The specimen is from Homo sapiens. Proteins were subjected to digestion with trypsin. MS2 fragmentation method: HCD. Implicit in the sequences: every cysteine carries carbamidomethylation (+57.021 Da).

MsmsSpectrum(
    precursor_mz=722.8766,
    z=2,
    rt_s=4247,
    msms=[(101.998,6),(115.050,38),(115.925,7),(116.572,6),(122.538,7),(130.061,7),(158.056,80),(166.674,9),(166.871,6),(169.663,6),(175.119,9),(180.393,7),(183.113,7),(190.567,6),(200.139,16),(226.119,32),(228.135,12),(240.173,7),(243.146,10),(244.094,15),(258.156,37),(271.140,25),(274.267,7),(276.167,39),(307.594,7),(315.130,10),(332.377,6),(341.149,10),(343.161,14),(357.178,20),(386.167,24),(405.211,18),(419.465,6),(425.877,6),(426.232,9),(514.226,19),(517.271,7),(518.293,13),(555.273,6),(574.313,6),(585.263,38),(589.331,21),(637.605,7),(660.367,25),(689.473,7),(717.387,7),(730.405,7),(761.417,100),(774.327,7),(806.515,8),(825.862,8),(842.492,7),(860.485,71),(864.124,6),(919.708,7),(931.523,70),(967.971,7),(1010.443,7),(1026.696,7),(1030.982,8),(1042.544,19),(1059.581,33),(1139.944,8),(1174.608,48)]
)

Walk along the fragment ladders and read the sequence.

With a charge of 2+, the precursor at m/z 722.8766 amounts to 1443.739 Da as a neutral molecule.

y ions, from the C-terminus, starting at water plus a proton (19.018):
y1 175.119: +156.101 = R
y2 276.167: +101.048 = T
y3 405.211: +129.044 = E
y4 518.293: +113.082 = L/I
y5 589.331: +71.038 = A
y6 660.367: +71.036 = A
y7 761.417: +101.050 = T
y8 860.485: +99.068 = V
y9 931.523: +71.038 = A
y10 1059.581: +128.058 = Q
y11 1174.608: +115.027 = D
The last y ion falls 270.14 short of MH+, which corresponds to a gap consistent with N + R

From a start of one proton (1.007), the b ions read from the N-terminal end:
b1 158.056: +157.049 = N with the terminal +43.01
b2 271.140: +113.084 = L/I
b3 386.167: +115.027 = D
b4 514.226: +128.059 = Q
b5 585.263: +71.037 = A

The peptide that matches is (carb)-NIDQAVTAALETR, with a calculated mass of 1443.732 Da. Caveat: nothing in these steps tells L from I.

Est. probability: 0.99
Ion assignments: 130.061: a_1, 158.056: b_1, 175.119: y_1, 243.146: a_2, 244.094: int(DQ), 258.156: y_2-H2O, 271.140: b_2, 276.167: y_2, 315.130: int(DQA), 357.178: int(IDQ), 386.167: b_3, 405.211: y_3, 514.226: b_4, 518.293: y_4, 585.263: b_5, 589.331: y_5, 660.367: y_6, 761.417: y_7, 860.485: y_8, 931.523: y_9, 1042.544: y_10-NH3, 1059.581: y_10, 1174.608: y_11